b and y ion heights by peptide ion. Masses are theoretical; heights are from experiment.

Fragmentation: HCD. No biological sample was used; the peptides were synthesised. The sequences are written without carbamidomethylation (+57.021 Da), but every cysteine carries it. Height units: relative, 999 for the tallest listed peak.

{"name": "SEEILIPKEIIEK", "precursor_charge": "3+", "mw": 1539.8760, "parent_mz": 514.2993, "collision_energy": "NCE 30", "peak_list": {"147.113": [113, "y1"], "217.082": [486, "b2"], "276.155": [58, "y2"], "346.124": [143, "b3"], "380.234": [17, "y6++"], "389.239": [33, "y3"], "428.761": [478, "y7++"], "459.209": [60, "b4"], "485.303": [163, "y8++"], "502.324": [41, "y4"], "541.845": [122, "y9++"], "572.293": [30, "b5"], "598.387": [153, "y10++"], "631.366": [76, "y5"], "633.371": [8, "b11++"], "662.908": [501, "y11++"], "685.377": [14, "b6"], "727.429": [86, "y12++"], "759.461": [50, "y6"], "856.514": [999, "y7"], "969.598": [132, "y8"], "1039.567": [5, "b9"], "1082.682": [97, "y9"]}}

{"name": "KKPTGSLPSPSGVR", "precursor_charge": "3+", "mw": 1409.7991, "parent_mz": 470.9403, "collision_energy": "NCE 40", "peak_list": {"129.102": [287, "b2++"], "175.119": [239, "y1"], "257.197": [117, "b2"], "258.150": [301, "y5++"], "274.187": [15, "y2"], "300.179": [8, "b6++"], "301.666": [15, "y6++"], "331.209": [86, "y3"], "350.193": [72, "y7++"], "354.250": [17, "b3"], "356.721": [7, "b7++"], "405.248": [9, "b8++"], "418.241": [295, "y4"], "512.319": [15, "b5"], "515.294": [999, "y5"], "599.351": [138, "b6"], "602.326": [432, "y6"], "699.378": [728, "y7"], "712.435": [127, "b7"], "812.462": [6, "y8"], "896.520": [8, "b9"], "956.516": [8, "y10"]}}

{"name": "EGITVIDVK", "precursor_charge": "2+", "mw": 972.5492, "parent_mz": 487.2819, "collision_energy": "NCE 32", "peak_list": {"147.113": [252, "y1"], "187.071": [243, "b2"], "246.181": [877, "y2"], "300.155": [35, "b3"], "337.708": [54, "y6++"], "361.208": [432, "y3"], "401.203": [16, "b4"], "474.292": [882, "y4"], "573.361": [653, "y5"], "674.408": [999, "y6"], "787.492": [80, "y7"], "844.514": [92, "y8"]}}

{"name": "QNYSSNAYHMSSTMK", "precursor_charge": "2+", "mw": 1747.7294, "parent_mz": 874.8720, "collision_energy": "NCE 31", "peak_list": {"147.113": [459, "y1"], "243.109": [807, "b2"], "278.153": [193, "y2"], "379.201": [115, "y3"], "466.233": [135, "y4"], "553.265": [632, "y5"], "684.305": [488, "y6"], "753.821": [239, "y13++"], "810.843": [140, "y14++"], "821.364": [999, "y7"], "984.428": [668, "y8"], "1055.465": [205, "y9"], "1169.508": [225, "y10"], "1256.540": [642, "y11"], "1343.572": [757, "y12"], "1506.635": [191, "y13"]}}

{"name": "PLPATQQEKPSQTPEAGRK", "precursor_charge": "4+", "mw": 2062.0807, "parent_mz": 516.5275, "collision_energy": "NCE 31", "peak_list": {"147.113": [39, "y1"], "211.144": [262, "b2"], "216.140": [17, "y4++"], "329.188": [236, "y6++"], "360.235": [16, "y3"], "379.234": [9, "b4"], "379.711": [30, "y7++"], "431.272": [72, "y4"], "535.783": [74, "y10++"], "560.315": [56, "y5"], "562.292": [30, "y15+++"], "585.971": [17, "y16+++"], "589.314": [18, "b11++"], "599.831": [23, "y11++"], "618.322": [999, "y17+++"], "653.344": [25, "b12++"], "656.017": [45, "y18+++"], "657.368": [335, "y6"], "664.352": [28, "y12++"], "703.867": [14, "b13++"], "728.381": [47, "y13++"], "758.416": [38, "y7"], "792.410": [31, "y14++"], "842.934": [88, "y15++"], "865.441": [16, "b8"], "878.453": [47, "y16++"], "1070.559": [17, "y10"]}}

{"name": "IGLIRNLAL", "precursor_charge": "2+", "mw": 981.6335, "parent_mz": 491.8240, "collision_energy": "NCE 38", "peak_list": {"132.102": [347, "y1"], "171.113": [130, "b2"], "203.139": [99, "y2"], "284.197": [59, "b3"], "334.216": [33, "b6++"], "553.382": [89, "b5"], "586.367": [156, "y5"], "667.425": [439, "b6"], "699.451": [304, "y6"], "780.509": [168, "b7"], "812.535": [227, "y7"], "851.546": [111, "b8"], "869.557": [999, "y8"]}}

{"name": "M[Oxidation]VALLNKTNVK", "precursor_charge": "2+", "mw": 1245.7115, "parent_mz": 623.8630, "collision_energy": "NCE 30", "peak_list": {"147.113": [958, "y1"], "246.181": [195, "y2"], "247.111": [692, "b2"], "318.148": [814, "b3"], "431.232": [198, "b4"], "461.272": [130, "y4"], "500.811": [309, "y9++"], "703.410": [374, "y6"], "816.494": [624, "y7"], "929.578": [482, "y8"], "1000.615": [999, "y9"]}}

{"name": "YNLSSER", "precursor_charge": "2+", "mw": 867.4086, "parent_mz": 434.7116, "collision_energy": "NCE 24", "peak_list": {"175.119": [71, "y1"], "278.114": [762, "b2"], "296.158": [30, "y5++"], "304.162": [54, "y2"], "353.180": [14, "y6++"], "391.194": [454, "y3"], "391.198": [454, "b3"], "478.226": [785, "y4"], "478.230": [785, "b4"], "591.310": [999, "y5"], "705.353": [420, "y6"]}}

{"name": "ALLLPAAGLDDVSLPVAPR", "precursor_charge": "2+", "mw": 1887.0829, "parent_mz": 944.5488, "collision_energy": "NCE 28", "peak_list": {"175.119": [32, "y1"], "185.128": [240, "b2"], "272.172": [97, "y2"], "298.213": [999, "b3"], "343.209": [78, "y3"], "411.297": [165, "b4"], "539.330": [302, "y5"], "650.424": [41, "b7"], "652.414": [46, "y6"], "739.404": [837, "y15++"], "795.946": [153, "y16++"], "838.515": [82, "y8"], "953.541": [72, "y9"], "1068.568": [126, "y10"], "1181.652": [50, "y11"], "1238.674": [263, "y12"], "1309.711": [112, "y13"], "1380.748": [47, "y14"], "1477.801": [886, "y15"]}}

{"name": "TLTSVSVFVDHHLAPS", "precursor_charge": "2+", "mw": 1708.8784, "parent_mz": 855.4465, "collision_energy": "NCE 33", "peak_list": {"106.050": [15, "y1"], "203.103": [999, "y2"], "215.139": [675, "b2"], "274.140": [169, "y3"], "316.187": [195, "b3"], "403.219": [64, "b4"], "502.287": [42, "b5"], "524.283": [150, "y5"], "561.291": [24, "y10++"], "661.342": [176, "y6"], "662.338": [58, "b12++"], "754.399": [50, "b14++"], "776.369": [83, "y7"], "875.437": [61, "y8"], "1022.505": [181, "y9"], "1121.574": [128, "y10"], "1186.610": [46, "b11"], "1208.606": [260, "y11"], "1307.674": [40, "y12"], "1323.669": [57, "b12"], "1394.706": [76, "y13"], "1436.753": [65, "b13"], "1495.754": [64, "y14"], "1507.790": [76, "b14"]}}

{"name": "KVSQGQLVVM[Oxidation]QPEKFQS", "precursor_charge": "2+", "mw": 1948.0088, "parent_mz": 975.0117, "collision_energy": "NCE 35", "peak_list": {"228.171": [143, "b2"], "234.108": [105, "y2"], "315.203": [106, "b3"], "381.177": [50, "y3"], "420.751": [42, "b8++"], "443.261": [89, "b4"], "470.285": [53, "b9++"], "500.283": [53, "b5"], "509.272": [637, "y4"], "628.341": [218, "b6"], "638.314": [72, "y5"], "735.367": [999, "y6"], "741.425": [398, "b7"], "840.494": [709, "b8"], "858.461": [199, "b15++"], "863.426": [56, "y7"], "939.562": [507, "b9"], "1010.461": [95, "y8"], "1086.598": [142, "b10"], "1109.530": [131, "y9"], "1208.598": [83, "y10"], "1214.656": [221, "b11"]}}

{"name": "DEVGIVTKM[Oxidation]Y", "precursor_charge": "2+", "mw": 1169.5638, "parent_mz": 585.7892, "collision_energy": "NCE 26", "peak_list": {"182.081": [338, "y1"], "245.077": [999, "b2"], "329.117": [174, "y2"], "344.145": [199, "b3"], "385.709": [29, "y6++"], "401.167": [417, "b4"], "457.212": [146, "y3"], "463.754": [158, "y8++"], "495.252": [27, "b9++"], "514.251": [195, "b5"], "558.259": [391, "y4"], "613.319": [91, "b6"], "657.328": [661, "y5"], "714.367": [40, "b7"], "770.412": [192, "y6"], "827.433": [877, "y7"], "842.462": [54, "b8"], "926.502": [262, "y8"], "989.497": [145, "b9"]}}